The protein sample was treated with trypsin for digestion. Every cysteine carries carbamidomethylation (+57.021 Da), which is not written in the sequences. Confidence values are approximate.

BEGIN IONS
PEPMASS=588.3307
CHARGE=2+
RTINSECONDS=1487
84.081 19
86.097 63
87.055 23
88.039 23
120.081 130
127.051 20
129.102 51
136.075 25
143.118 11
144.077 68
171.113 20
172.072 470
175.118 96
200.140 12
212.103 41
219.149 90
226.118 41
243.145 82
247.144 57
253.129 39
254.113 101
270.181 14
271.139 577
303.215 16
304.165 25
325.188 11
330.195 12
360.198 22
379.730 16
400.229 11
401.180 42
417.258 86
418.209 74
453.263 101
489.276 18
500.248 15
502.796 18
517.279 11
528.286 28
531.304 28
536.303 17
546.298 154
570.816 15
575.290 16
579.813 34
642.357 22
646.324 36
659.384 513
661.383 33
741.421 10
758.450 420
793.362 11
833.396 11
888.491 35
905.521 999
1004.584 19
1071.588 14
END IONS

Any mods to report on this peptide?
No modifications to list.

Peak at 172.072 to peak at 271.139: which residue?
The two peaks differ by 99.067; this matches valine (V), residue mass 99.068.

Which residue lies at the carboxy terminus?
Arginine, i.e. R.

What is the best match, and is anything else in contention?
NGVFVLENKR - 99%

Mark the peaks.
84.081 -> imm(K-NH3); 86.097 -> imm(L/I); 87.055 -> a1; 120.081 -> imm(F); 144.077 -> a2; 172.072 -> b2; 175.118 -> y1; 219.149 -> internal-VF-CO; 243.145 -> a3; 247.144 -> internal-VF; 253.129 -> b3-H2O; 254.113 -> b3-NH3; 271.139 -> b3; 303.215 -> y2; 304.165 -> internal-GVF; 330.195 -> y5(2+); 379.730 -> y6(2+); 400.229 -> y3-NH3; 401.180 -> b4-NH3; 417.258 -> y3; 418.209 -> b4; 453.263 -> y7(2+); 500.248 -> b5-NH3; 502.796 -> y8(2+); 517.279 -> b5; 528.286 -> y4-H2O; 531.304 -> y9(2+); 546.298 -> y4; 579.813 -> precursor-NH3(2+); 642.357 -> y5-NH3; 659.384 -> y5; 741.421 -> y6-NH3; 758.450 -> y6; 888.491 -> y7-NH3; 905.521 -> y7; 1004.584 -> y8

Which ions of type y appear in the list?
y1, y2, y3, y4, y5, y6, y7, y8 and y9.

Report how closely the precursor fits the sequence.
Error +0.8 ppm vs. calculated m/z 588.3302.

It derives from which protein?
Alpha-mannosidase (SMACR_00353, A0A8S8ZHH8), residues 717 to 726.